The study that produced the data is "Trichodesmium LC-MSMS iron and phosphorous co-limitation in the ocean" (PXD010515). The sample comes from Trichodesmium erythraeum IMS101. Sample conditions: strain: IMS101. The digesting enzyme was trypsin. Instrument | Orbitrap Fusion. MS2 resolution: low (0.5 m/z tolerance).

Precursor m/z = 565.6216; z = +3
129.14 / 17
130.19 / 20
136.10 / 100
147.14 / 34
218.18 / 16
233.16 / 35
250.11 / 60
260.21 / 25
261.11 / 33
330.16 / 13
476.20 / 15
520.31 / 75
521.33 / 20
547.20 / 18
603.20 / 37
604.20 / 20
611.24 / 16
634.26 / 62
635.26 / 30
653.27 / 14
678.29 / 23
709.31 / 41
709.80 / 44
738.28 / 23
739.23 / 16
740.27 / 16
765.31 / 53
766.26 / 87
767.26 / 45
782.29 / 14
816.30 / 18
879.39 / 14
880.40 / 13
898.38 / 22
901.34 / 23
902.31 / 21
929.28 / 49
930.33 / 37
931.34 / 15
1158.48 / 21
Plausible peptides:
1) NYGRPVENSGTPYIK | 0.99
PTMs: none | Chemical formula: C75H115N21O24 | Calculated monoisotopic mass: 1693.8424 Da | Matched intensity: 46% | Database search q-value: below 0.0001 | Protein: Extracellular solute-binding protein, family 5 (Tery_1920, Q113Z9) | Protein's organism: Trichodesmium erythraeum | Observed mass: 1693.843 Da
Peak identities: y1-H2O = 129.14, Imm-Y = 136.10, y1 = 147.14, a2 = 250.11, y2 = 260.21, b2-NH3 or y4++ = 261.11, y4 = 520.31, y4 isotope = 521.33, y11++ = 603.20, y6 = 678.29, y13++ = 709.80, y7 = 765.31, b7 = 816.30, y8 = 879.39, b11-NH3 = 1158.48